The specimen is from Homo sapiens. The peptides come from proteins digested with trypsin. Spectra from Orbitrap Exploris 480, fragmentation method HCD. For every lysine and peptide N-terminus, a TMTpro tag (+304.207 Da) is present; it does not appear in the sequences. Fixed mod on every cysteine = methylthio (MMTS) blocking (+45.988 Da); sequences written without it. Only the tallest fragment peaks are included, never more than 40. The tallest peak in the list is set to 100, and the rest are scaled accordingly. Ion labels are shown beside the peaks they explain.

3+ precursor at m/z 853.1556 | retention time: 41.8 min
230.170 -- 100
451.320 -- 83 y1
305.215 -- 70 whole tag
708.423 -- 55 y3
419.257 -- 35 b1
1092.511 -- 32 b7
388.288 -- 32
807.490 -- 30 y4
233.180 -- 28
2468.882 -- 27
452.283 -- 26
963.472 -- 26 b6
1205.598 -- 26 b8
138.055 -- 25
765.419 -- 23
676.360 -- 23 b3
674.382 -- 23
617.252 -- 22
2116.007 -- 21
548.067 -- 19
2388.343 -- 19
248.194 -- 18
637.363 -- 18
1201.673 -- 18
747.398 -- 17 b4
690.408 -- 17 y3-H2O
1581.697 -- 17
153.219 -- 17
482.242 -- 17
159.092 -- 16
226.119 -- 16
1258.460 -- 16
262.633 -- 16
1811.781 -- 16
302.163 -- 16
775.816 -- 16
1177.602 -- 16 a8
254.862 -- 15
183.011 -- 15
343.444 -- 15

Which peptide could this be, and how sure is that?
NEQASEEILKVEQK
Conf.: very high, 99%
Close rivals: none in contention